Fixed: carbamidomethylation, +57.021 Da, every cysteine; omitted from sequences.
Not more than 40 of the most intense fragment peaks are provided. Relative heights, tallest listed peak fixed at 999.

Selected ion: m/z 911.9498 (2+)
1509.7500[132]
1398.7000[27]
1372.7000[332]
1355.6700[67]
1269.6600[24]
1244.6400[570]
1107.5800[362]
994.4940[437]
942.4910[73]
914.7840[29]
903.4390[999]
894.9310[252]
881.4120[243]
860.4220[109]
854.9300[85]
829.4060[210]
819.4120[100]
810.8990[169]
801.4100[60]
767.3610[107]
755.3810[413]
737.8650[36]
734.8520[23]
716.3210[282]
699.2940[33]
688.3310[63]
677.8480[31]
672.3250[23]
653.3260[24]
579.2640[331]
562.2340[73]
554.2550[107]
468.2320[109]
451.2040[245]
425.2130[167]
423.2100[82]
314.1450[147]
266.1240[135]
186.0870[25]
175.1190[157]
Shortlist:
  NAQHQHILNNVESYR: 0.99
Mods: none
Chemical formula: C77H119N27O25
Explained intensity: 92%
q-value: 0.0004
Measured neutral mass: 1821.885 Da
Order not shown by the fragments: S13-Y14
What each peak is:
m/z 903.4390: p-NH3(2+)
m/z 1244.6400: y10
m/z 994.4940: y8
m/z 755.3810: y12(2+)
m/z 1107.5800: y9
m/z 1372.7000: y11
m/z 579.2640: b5
m/z 716.3210: b6
m/z 451.2040: b4
m/z 881.4120: y7
m/z 829.4060: b7
m/z 810.8990: y13-NH3(2+)
m/z 425.2130: y3
m/z 175.1190: y1
m/z 314.1450: b3
m/z 266.1240: int. QH
m/z 1509.7500: y12
m/z 554.2550: y4
m/z 767.3610: y6
m/z 819.4120: y13(2+)
m/z 854.9300: y14(2+)
m/z 423.2100: a4
m/z 562.2340: b5-NH3
m/z 942.4910: b8
m/z 1355.6700: y11-NH3
m/z 688.3310: a6
m/z 801.4100: a7
m/z 699.2940: b6-NH3
m/z 677.8480: y11-H2O(2+)
m/z 1398.7000: b12
m/z 186.0870: b2
m/z 653.3260: y5
m/z 734.8520: b13-NH3(2+)

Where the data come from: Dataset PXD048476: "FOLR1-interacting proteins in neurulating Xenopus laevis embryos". Sample species: Xenopus laevis. Cleavage enzyme: trypsin. The spectra were recorded on Q Exactive.